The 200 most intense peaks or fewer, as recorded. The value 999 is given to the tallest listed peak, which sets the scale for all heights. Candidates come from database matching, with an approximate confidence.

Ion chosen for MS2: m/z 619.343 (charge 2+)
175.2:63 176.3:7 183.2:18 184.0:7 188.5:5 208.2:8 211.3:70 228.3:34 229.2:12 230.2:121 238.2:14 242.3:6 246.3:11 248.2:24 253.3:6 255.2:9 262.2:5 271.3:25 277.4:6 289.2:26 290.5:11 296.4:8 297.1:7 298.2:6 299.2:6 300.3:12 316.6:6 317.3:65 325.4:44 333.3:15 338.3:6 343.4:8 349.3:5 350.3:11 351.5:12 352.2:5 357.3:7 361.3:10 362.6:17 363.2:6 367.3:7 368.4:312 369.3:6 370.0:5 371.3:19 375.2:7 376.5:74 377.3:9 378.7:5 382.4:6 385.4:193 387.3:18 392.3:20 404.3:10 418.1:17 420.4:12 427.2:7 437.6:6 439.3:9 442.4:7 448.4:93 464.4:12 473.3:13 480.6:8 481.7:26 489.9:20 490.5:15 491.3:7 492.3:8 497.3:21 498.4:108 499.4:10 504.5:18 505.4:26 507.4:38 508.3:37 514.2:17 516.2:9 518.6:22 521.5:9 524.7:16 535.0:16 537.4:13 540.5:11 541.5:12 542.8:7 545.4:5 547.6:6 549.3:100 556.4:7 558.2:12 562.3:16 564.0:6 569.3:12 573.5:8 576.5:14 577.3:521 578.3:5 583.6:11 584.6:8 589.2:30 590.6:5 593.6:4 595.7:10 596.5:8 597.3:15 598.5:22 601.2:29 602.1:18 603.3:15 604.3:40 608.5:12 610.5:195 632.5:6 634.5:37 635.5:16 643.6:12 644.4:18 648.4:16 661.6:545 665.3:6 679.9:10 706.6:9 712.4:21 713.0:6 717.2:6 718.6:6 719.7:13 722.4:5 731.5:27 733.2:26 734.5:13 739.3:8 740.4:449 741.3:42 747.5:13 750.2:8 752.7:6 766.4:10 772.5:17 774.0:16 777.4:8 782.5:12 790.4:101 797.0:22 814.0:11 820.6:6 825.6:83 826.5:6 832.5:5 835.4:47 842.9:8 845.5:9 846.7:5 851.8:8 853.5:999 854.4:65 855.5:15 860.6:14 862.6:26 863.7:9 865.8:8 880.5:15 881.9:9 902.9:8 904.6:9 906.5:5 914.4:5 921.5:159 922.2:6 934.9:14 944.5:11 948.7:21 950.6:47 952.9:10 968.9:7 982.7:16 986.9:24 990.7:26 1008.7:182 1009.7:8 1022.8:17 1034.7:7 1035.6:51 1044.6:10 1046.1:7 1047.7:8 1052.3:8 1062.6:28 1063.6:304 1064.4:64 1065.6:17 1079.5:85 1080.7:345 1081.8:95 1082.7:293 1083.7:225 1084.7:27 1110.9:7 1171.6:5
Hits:
1. [TMT6plex]-SMEYLPLR (confidence 99%)
Modified residues: a TMT 6/10/11-plex tag on the N-terminus
Molecular formula: C53[13C]4H93N12[15N]O15S
Monoisotopic mass: 1236.6739 Da
Bonds covered: 7 of 7
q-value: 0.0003
Species: Mus musculus
Precursor neutral mass: 1236.671 Da
Residues whose order the peaks leave open: none
Interpreted peaks: 175.2 y1; 271.3 y2-NH3; 289.2 a1; 317.3 b1; 368.4 y3-NH3; 369.3 y3-NH3 iso1; 385.4 y3; 448.4 b2; 498.4 y4; 499.4 y4 iso1; 549.3 a3; 577.3 b3; 578.3 b3 iso1; 610.5 p-H2O^2+; 661.6 y5; 712.4 a4; 740.4 b4; 741.3 b4 iso1; 790.4 y6; 835.4 b5-H2O; 853.5 b5; 854.4 b5 iso1; 921.5 y7; 950.6 b6; 1035.6 a7; 1063.6 b7

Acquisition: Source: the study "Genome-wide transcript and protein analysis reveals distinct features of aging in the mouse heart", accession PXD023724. The material is from Mus musculus. The sample: strain: Diversity Outbred; material: heart; mixed in run: 10 mice of ages 6, 12 and 18 months, both sexes. Peptides were produced with trypsin as the protease. Note that the data were acquired on Orbitrap Fusion with CID fragmentation. The fragment scans are low resolution (about ±0.5 m/z).